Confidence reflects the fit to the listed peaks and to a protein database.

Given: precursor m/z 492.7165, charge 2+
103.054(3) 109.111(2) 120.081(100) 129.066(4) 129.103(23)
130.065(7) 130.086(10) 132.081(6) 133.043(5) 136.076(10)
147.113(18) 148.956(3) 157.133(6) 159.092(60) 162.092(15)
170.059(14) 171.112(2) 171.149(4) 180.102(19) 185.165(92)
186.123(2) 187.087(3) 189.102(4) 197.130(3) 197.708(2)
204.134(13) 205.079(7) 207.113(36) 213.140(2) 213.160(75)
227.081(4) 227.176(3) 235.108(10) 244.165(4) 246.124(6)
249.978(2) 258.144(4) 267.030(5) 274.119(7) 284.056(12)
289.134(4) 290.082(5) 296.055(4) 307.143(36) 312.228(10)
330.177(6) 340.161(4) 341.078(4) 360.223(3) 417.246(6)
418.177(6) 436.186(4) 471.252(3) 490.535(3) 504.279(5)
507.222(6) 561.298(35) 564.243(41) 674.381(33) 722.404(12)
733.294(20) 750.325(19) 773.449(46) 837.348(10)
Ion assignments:
y1 +K: 147.113
y2 +C(cam): 307.143
y3 +E: 436.186
y4 +A: 507.222
y5 +G: 564.243
y6 +W: 750.325
y7 +S: 837.348
b2 +FS: 235.108
y1-H2O: 129.103
y1-NH3: 130.086
y2-H2O: 289.134
y3-H2O: 418.177
y6-NH3: 733.294
a2: 207.113
int. GA: 129.066
int. SW-CO: 246.124
int. SW: 274.119
int. EC(cam): 290.082
F immonium: 120.081
C(cam) immonium: 133.043
W immonium: 159.092
Hits:
* FSWGAEC(cam)K (secure, 99%)
Modified residues: carbamidomethylation on C7; Chemical formula: C44H61N11O13S; Mass error: +1.4 ppm; Bond coverage: 7 of 7; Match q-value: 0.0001; Stretches of unproven order: none

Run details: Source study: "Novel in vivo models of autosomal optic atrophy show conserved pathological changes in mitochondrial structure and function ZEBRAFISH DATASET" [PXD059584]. Source species: Danio rerio. Sample details: material: larval heads. Proteins were subjected to digestion with trypsin. The mass spectrometer used for acquisition was Q Exactive. Charge deconvolution was applied to those fragments whose charge was readable.